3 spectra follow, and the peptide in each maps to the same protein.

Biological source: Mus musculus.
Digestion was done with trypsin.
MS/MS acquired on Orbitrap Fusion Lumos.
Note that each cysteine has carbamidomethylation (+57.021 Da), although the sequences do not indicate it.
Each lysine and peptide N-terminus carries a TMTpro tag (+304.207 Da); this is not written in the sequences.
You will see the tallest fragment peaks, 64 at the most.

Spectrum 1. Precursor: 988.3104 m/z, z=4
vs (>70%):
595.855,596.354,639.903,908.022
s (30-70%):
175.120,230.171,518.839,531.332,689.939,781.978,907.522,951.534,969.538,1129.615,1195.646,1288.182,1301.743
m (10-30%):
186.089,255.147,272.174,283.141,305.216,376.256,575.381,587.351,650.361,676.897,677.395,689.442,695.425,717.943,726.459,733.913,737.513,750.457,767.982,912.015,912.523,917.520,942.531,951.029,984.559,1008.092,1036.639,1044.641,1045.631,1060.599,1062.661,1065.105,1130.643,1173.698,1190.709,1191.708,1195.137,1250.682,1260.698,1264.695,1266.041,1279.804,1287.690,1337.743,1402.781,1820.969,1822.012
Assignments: 175.120 is y1, 272.174 is y2, 695.425 is y6, 531.332 is y9++, 1190.709 is y10, 595.855 is y10++, 907.522 is y16++, 737.513 is b1, 518.839 is b4++, 575.381 is b5++, 639.903 is b6++, 689.442 is b7++, 717.943 is b8++, 781.978 is b9++, 912.015 is b11++, 255.147 is y2-NH3, 1044.641 is y9-NH3, 587.351 is y10-NH3++, 942.531 is y17-NH3++, 283.141 is int(PGQ), 305.216 is intact tag, 596.354 is y10++ isotope, 689.939 is b7++ isotope, 912.523 is b11++ isotope, 1191.708 is y10 isotope
Peptide matches:
- KIGELEVGQMENISPGQIIDEPIRPVNIPR | 0.98

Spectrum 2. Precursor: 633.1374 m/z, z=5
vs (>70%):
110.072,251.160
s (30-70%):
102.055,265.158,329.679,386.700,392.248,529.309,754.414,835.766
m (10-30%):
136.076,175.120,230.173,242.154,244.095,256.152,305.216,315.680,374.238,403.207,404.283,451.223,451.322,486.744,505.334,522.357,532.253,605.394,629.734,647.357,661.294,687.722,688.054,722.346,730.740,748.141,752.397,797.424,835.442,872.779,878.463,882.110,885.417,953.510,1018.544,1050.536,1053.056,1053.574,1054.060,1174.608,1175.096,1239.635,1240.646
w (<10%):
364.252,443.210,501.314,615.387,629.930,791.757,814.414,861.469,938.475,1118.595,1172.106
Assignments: 175.120 is y1, 403.207 is y3, 532.253 is y4, 661.294 is y5, 647.357 is y8++, 687.722 is y15+++, 730.740 is y16+++, 754.414 is y17+++, 797.424 is y18+++, 835.442 is y19+++, 878.463 is y20+++, 392.248 is b1, 529.309 is b2, 265.158 is b2++, 329.679 is b3++, 386.700 is b4++, 451.223 is b5++, 486.744 is b6++, 814.414 is b12++, 256.152 is b2-H2O++, 364.252 is a1, 501.314 is a2, 629.734 is precursor-NH3^5, 244.095 is int(EN), 102.055 is Imm-E, 110.072 is Imm-H, 305.216 is intact tag, 629.930 is precursor-NH3^5 isotope, 688.054 is y15+++ isotope
Peptide matches:
- SHENEAEALRGEIQSLKEENNR | 0.99

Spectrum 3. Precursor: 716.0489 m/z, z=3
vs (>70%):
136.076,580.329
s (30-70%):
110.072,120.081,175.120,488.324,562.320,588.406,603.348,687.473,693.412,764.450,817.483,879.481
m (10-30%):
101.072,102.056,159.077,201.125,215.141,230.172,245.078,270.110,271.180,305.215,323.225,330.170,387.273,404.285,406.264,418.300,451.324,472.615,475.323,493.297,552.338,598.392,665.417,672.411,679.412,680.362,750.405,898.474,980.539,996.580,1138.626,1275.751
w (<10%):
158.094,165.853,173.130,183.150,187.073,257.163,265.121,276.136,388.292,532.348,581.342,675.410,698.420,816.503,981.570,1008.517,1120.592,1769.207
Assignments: 175.120 is y1, 488.324 is y4, 603.348 is y5, 817.483 is y7, 980.539 is y8, 1138.626 is y10, 406.264 is b1, 493.297 is b2, 580.329 is b3, 693.412 is b4, 764.450 is b5, 879.481 is b6, 1008.517 is b7, 158.094 is y1-NH3, 271.180 is y2-NH3, 698.420 is y6-H2O, 562.320 is b3-H2O, 675.410 is b4-H2O, 552.338 is a3, 665.417 is a4, 159.077 is int(GT), 173.130 is int(SI-CO), 187.073 is int(AD), 201.125 is int(SI), 215.141 is int(TL), 245.078 is int(DE), 265.121 is int(TY), 330.170 is int(TLD), 102.056 is Imm-E, 136.076 is Imm-Y, 305.215 is intact tag
Peptide matches:
- TSSIADEGTYTLDSILR | 0.99

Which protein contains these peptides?
Unconventional myosin-Va (Myo5a, Q99104).